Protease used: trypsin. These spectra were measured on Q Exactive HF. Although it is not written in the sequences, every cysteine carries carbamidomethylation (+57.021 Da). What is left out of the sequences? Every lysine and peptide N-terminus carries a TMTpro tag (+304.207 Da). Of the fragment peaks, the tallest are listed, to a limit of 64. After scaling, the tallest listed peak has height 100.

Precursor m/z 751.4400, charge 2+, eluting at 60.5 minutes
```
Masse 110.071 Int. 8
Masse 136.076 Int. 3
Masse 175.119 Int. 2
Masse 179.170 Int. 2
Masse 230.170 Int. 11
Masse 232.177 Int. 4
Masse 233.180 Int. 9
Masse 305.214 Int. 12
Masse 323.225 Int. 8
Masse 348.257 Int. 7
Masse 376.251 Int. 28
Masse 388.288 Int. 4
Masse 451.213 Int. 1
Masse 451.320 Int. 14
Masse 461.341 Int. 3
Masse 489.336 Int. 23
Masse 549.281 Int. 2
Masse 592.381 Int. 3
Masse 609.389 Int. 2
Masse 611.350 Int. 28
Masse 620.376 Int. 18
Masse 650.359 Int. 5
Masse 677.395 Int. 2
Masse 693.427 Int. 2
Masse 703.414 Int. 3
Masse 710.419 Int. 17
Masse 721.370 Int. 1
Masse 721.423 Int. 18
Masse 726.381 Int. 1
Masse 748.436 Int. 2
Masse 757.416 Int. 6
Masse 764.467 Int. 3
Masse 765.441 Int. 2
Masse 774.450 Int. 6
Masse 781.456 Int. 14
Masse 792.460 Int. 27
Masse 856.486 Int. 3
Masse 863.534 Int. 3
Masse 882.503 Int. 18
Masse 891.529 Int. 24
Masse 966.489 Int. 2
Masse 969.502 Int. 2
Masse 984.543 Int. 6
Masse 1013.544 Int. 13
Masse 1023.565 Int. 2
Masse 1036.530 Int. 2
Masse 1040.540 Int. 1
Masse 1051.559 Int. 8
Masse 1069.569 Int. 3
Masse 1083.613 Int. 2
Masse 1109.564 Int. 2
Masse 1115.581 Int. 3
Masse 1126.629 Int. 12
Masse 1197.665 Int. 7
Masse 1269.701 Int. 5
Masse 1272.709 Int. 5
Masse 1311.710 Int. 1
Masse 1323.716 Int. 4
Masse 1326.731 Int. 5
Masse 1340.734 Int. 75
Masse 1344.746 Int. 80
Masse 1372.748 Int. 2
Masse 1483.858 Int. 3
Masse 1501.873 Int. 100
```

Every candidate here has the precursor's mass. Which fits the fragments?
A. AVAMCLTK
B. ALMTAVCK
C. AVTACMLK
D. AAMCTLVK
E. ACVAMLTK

Answer: B, ALMTAVCK. The b and y ions that match come to 5 for A, 14 for B, 4 for C, 4 for D and 4 for E.

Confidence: 0.99
Annotation:
1501.873,precursor+
611.350,y2+
376.251,b1+
792.460,b5+
891.529,b6+
489.336,b2+
620.376,b3+
721.423,b4+
882.503,y5+
710.419,y3+
451.320,y1+
781.456,y4+
1013.544,y6+
1126.629,y7+
305.214,intact tag
1051.559,b7+
348.257,a1+
774.450,b5-H2O+
764.467,a5+
592.381,a3+
703.414,b4-H2O+
863.534,a6+
461.341,a2+
1023.565,a7+
693.427,a4+